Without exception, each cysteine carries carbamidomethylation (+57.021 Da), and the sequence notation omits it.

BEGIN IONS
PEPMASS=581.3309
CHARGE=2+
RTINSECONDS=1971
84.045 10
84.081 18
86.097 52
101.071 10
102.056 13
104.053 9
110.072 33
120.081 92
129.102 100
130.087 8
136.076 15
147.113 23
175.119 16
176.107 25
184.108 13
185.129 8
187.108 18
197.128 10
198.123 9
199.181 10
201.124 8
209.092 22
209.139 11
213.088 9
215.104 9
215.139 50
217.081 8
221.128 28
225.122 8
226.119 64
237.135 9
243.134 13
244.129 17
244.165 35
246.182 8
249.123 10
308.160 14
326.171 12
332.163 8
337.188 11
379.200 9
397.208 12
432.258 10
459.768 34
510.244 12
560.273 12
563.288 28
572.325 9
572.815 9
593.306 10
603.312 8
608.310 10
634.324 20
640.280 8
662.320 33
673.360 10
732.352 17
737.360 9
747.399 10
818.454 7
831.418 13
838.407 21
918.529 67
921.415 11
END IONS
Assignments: 147.11 y1 +K, 246.18 y2 +V, 918.53 y8, 459.77 y8^2, 244.13 b2 +DK, 129.10 y1-H2O, 130.09 y1-NH3, 226.12 b2-H2O, 572.33 precursor-H2O^2, 572.82 precursor-NH3^2, 673.36 internal-PDVTFI, 84.08 imm(K-NH3), 86.10 imm(L/I), 120.08 imm(F)
Peptide call: DKPDVTFIVK
Confidence: 0.90
Other candidates: n/a
Modifications: none; Formula: C54H88N12O16; Theoretical neutral mass: 1160.6441 Da; Matched intensity: 41%; Cleavages seen: 3 of 9; Source protein: Sterol carrier protein 2 (PSYICH_LOCUS1691, A0A9P0CAQ4); Precursor neutral mass: 1160.647 Da; Residues the ladder does not order: D1-K2, P3-I8
Likely co-fragmented peptide: LAM[Oxidation]VEADLER, charge 2, m/z 581.79; its peaks: 175.12 y1, 185.13 b2, 332.16 b3, 560.27 b5, 603.31 y5, 732.35 y6, 831.42 y7

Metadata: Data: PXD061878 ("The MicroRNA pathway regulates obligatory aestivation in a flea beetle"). The biological source of the sample is Psylliodes chrysocephalus. Experimental condition: material: whole body, adult females (pool of 4). Enzyme used for proteolysis: trypsin. These are HCD spectra acquired on Q Exactive.